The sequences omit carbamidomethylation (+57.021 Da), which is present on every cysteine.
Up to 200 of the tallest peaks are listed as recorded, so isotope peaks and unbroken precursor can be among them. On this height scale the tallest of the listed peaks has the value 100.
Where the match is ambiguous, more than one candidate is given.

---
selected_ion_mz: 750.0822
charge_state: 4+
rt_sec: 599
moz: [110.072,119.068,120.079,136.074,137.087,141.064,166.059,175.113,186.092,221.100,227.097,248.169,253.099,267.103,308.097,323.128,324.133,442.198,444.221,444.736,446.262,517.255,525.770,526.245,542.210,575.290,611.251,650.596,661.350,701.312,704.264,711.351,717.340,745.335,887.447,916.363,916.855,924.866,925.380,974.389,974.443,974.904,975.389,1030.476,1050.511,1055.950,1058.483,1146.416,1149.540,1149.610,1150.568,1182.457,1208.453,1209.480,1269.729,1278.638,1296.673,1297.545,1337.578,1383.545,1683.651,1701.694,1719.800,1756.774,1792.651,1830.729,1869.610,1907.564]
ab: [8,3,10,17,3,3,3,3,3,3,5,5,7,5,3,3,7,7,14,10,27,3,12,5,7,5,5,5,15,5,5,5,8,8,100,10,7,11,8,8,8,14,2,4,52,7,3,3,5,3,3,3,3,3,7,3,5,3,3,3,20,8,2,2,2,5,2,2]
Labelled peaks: y4 at 446.26, y6 +NT at 661.35, y8 +PE at 887.45, y8^2 at 444.22, y9 +Y at 1050.51, y10^2 +V at 575.29, y11 +F at 1296.67, y24^2 at 1337.58, b3 +DHA at 324.13, b7 at 745.34, b17^2 at 924.87, b18^2 +V at 974.39, b19^2 +Y at 1055.95, y9-NH3^2 at 517.26, y11-H2O at 1278.64, b16-H2O at 1683.65, b17-H2O at 1830.73, b17-NH3^2 at 916.36, a7 at 717.34, immonium H at 110.07, immonium F at 120.08, immonium Y at 136.07
Likeliest peptide: DHANAHVSDSM(ox)M(ox)TNASFVYPENTPTTK
Assignment confidence: probable, 90%
PTMs: oxidation on M11 and oxidation on M12; Formula: C125H189N35O47S2; Calculated mass: 2996.2917 Da; Precursor mass error: +2.7 ppm; Share of listed intensity explained: 61%; Bonds covered: 8 of 26; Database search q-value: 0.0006; Residues whose order the peaks leave open: D1-A3, N4-V7, S8-S16, P20-E21, N22-T23, P24-K27

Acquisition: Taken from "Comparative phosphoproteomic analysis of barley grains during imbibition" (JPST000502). Sample conditions: organism: Hordeum vulgare; strain: Golden Promise; material: embryo; extract: phosphopeptide enrichment (HAMMOC, titania). Proteins were proteolysed with trypsin. Measured on TripleTOF 5600.